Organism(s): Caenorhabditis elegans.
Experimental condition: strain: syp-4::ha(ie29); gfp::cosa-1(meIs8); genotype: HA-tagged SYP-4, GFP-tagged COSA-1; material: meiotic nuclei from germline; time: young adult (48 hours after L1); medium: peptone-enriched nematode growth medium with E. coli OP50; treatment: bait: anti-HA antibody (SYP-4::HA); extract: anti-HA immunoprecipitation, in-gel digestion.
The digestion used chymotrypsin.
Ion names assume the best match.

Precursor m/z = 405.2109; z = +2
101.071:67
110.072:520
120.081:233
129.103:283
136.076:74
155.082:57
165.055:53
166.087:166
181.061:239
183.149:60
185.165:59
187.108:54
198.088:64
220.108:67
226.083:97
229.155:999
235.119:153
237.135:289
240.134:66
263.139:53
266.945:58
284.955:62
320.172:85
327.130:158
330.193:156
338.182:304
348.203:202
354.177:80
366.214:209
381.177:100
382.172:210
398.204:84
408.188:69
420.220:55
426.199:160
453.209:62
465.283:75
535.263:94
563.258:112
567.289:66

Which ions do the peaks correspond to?
229.155,y2
110.072,immonium H
338.182,int(TVH)
366.214,y3
348.203,y3-H2O
426.199,b4-H2O
327.130,b3-H2O
563.258,b5-H2O
226.083,b2-H2O
320.172,int(TVH-H2O)
465.283,y4
101.071,a1
453.209,int(DTVH)

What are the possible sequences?
QDTVHPL, confident, 98%

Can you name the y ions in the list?
y2, y3 and y4.

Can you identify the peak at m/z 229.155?
m/z 229.155 is labelled y2, which refers to the last 2 residues (PL), charge 1+.

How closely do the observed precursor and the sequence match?
The theoretical m/z is 405.2112, which gives an error of -0.8 ppm.